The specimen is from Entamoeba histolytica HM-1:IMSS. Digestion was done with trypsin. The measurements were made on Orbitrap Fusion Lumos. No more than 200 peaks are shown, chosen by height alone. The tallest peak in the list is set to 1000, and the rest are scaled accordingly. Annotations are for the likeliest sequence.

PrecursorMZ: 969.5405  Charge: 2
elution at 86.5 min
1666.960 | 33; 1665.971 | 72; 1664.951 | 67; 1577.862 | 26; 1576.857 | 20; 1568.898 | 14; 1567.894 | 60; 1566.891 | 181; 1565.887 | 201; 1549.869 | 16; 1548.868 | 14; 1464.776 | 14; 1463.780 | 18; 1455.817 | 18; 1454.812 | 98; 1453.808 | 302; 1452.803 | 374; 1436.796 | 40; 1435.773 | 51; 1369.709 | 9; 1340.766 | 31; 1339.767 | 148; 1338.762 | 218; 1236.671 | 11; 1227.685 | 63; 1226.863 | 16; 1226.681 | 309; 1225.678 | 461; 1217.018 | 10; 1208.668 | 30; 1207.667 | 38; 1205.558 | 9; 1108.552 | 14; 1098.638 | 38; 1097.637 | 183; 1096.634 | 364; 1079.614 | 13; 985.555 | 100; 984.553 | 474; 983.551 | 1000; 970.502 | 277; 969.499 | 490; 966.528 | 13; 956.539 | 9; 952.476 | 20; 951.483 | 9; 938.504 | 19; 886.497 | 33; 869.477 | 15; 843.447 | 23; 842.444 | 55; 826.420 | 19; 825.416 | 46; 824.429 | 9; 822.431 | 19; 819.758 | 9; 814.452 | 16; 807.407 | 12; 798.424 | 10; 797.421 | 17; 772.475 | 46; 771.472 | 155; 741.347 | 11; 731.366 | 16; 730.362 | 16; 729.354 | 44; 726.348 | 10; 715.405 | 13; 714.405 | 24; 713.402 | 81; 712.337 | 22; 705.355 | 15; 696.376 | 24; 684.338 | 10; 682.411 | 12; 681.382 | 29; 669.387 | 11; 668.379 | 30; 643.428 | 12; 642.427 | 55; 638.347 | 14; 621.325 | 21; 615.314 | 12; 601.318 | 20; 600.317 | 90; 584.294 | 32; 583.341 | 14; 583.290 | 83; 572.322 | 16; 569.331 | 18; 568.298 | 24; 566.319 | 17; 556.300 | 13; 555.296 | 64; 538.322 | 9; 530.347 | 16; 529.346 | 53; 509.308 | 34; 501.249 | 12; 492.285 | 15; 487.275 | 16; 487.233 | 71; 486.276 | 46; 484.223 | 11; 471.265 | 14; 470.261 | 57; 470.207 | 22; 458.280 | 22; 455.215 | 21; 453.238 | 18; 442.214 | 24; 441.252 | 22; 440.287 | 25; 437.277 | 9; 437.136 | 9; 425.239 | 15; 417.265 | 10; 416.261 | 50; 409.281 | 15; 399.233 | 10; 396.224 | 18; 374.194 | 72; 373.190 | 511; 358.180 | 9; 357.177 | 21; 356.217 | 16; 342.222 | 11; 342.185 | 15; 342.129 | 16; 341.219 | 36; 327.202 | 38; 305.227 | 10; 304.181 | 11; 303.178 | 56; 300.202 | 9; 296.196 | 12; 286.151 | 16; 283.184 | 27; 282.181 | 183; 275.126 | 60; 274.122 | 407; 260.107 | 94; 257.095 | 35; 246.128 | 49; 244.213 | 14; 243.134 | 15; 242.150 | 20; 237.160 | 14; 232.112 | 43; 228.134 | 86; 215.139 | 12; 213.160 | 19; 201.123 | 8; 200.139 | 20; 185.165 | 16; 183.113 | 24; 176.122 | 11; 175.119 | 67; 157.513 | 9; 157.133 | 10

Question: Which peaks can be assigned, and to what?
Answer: [(175.119, "y_1"), (303.178, "y_2"), (416.261, "y_3"), (529.346, "y_4"), (642.427, "y_5"), (771.472, "y_6"), (886.497, "y_7"), (983.551, "y_8"), (492.285, "y_8^2"), (1096.634, "y_9"), (1225.678, "y_10"), (1338.762, "y_11"), (1452.803, "y_12"), (1565.887, "y_13"), (1664.951, "y_14"), (274.122, "b_2"), (373.190, "b_3"), (486.276, "b_4"), (600.317, "b_5"), (713.402, "b_6"), (842.444, "b_7"), (286.151, "y_2-NH3"), (399.233, "y_3-NH3"), (869.477, "y_7-NH3"), (966.528, "y_8-NH3"), (1079.614, "y_9-NH3"), (1207.667, "y_10-H2O"), (1435.773, "y_12-NH3"), (1548.868, "y_13-NH3"), (583.290, "b_5-NH3"), (696.376, "b_6-NH3"), (824.429, "b_7-H2O"), (825.416, "b_7-NH3"), (938.504, "b_8-NH3"), (246.128, "a_2"), (458.280, "a_4"), (572.322, "a_5"), (814.452, "a_7"), (185.165, "VI-CO internal"), (200.139, "IN-CO internal"), (213.160, "VI internal"), (215.139, "LE-CO internal"), (228.134, "IN internal"), (232.112, "C[Carbamidomethyl]V-CO internal"), (242.150, "IQ internal"), (243.134, "LE internal"), (260.107, "C[Carbamidomethyl]V internal"), (327.202, "VIN internal"), (341.219, "INL internal"), (342.129, "PDE internal"), (356.217, "LEI internal"), (357.177, "NLE internal"), (440.287, "VINL internal"), (455.215, "EIPD internal"), (470.261, "INLE internal"), (487.233, "C[Carbamidomethyl]VIN internal"), (568.298, "PDEIL internal"), (681.382, "PDEILI internal"), (176.122, "y_1 M+1"), (275.126, "b_2 M+1"), (304.181, "y_2 M+1"), (342.222, "INL internal M+1"), (358.180, "NLE internal M+1"), (374.194, "b_3 M+1"), (417.265, "y_3 M+1"), (471.265, "INLE internal M+1"), (487.275, "b_4 M+1"), (530.347, "y_4 M+1"), (584.294, "b_5-NH3 M+1"), (601.318, "b_5 M+1"), (643.428, "y_5 M+1"), (714.405, "b_6 M+1"), (715.405, "b_6 M+2"), (772.475, "y_6 M+1"), (826.420, "b_7-NH3 M+1"), (843.447, "b_7 M+1"), (984.553, "y_8 M+1"), (985.555, "y_8 M+2"), (1097.637, "y_9 M+1"), (1098.638, "y_9 M+2"), (1208.668, "y_10-H2O M+1"), (1226.681, "y_10 M+1"), (1227.685, "y_10 M+2"), (1339.767, "y_11 M+1"), (1340.766, "y_11 M+2"), (1453.808, "y_12 M+1"), (1454.812, "y_12 M+2"), (1455.817, "y_12 M+3"), (1549.869, "y_13-NH3 M+1"), (1566.891, "y_13 M+1"), (1567.894, "y_13 M+2"), (1568.898, "y_13 M+3")]

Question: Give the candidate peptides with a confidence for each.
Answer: {"IC[Carbamidomethyl]VINLEIPDEILIQR": "99%"}

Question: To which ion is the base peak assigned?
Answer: m/z 983.551 is labelled y_8, which refers to the last 8 residues (PDEILIQR), charge 1+.

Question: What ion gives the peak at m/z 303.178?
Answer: Assignment for m/z 303.178: y_2, i.e. the last 2 residues (QR), charge 1+.